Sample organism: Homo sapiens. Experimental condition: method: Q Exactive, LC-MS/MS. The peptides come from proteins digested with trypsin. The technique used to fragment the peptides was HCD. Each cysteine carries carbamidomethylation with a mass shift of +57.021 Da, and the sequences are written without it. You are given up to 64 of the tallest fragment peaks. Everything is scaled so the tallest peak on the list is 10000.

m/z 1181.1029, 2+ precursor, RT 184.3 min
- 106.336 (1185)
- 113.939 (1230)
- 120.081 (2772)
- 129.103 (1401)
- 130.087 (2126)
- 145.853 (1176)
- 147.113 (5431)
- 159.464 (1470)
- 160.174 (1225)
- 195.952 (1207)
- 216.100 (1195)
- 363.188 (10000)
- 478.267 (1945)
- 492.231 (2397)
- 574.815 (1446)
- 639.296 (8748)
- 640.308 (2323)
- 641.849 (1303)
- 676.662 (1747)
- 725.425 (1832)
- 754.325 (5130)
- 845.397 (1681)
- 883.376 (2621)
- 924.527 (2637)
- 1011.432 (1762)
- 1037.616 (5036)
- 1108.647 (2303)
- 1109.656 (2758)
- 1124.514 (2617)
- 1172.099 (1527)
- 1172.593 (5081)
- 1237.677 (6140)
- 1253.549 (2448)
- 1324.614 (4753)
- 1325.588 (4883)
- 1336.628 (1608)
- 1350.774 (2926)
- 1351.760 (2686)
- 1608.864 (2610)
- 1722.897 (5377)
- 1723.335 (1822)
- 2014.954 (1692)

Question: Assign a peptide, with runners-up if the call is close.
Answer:
- VVRELQAQIAELQEDFESEK [confident]

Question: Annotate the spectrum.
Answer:
147.113,y1
363.188,y3
492.231,y4
639.296,y5
754.325,y6
883.376,y7
1011.432,y8
1124.514,y9
1253.549,y10
1324.614,y11
725.425,b6
924.527,b8
1037.616,b9
1108.647,b10
1237.677,b11
1350.774,b12
1722.897,b15
129.103,y1-H2O
130.087,y1-NH3
1172.099,precursor-H2O^2
1172.593,precursor-NH3^2
120.081,immonium F
1109.656,b10 iso1

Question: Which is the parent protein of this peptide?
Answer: Myosin-10 (MYH10, P35580), residues 1112 to 1131.